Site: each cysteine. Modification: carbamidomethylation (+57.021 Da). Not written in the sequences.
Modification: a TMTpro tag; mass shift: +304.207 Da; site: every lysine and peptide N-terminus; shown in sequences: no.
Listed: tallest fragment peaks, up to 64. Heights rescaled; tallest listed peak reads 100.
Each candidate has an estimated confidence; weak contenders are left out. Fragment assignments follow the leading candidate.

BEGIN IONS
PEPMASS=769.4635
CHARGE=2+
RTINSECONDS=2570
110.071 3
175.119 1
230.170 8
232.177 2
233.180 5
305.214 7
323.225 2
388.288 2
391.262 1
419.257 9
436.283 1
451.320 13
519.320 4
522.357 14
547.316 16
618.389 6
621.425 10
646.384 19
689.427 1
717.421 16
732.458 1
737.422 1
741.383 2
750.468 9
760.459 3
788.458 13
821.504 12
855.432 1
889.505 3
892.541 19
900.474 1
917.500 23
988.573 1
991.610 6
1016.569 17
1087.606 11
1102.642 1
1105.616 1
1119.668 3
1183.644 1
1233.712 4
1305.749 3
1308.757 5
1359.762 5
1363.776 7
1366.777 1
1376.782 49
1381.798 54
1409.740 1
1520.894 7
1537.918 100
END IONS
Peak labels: y1 (451.320) | y2 (522.357) | y3 (621.425) | y4 (750.468) | y5 (821.504) | y6 (892.541) | y7 (991.610) | y8 (1119.668) | b1 (419.257) | b2 (547.316) | b3 (646.384) | b4 (717.421) | b5 (788.458) | b6 (917.500) | b7 (1016.569) | b8 (1087.606) | y4-18 (732.458) | y8-17 (1102.642) | b6-17 (900.474) | a1 (391.262) | a2 (519.320) | a3 (618.389) | a4 (689.427) | a6 (889.505) | a7 (988.573) | precursor-18(2+) (760.459) | precursor (1537.918) | cleaved tag (305.214)
Proposed sequence: NQVAAEVAK (secure)
Mods: only the fixed ones | Molecular formula: C55[13C]14H118N14[15N]4O20 | Error: +0.2 ppm | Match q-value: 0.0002 | Order not shown by the fragments: none

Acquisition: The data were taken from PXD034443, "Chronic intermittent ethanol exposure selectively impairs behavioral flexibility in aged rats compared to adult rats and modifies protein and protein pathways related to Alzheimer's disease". Derived from Rattus norvegicus. Hippocampus homogenized in 8 M urea/HEPES by sonication, reduced with TCEP, alkylated with iodoacetamide, trypsin digested; TMTpro labelled, fractionated, phosphopeptides enriched for phospho runs; analysed on Q Exactive HF. Recorded for this sample: material: hippocampus; time: young adult (8 weeks old at start); tmt mix: ethanol gavage and water gavage rats; fraction: 24. Proteins were proteolysed with trypsin. Acquisition was done on Q Exactive HF.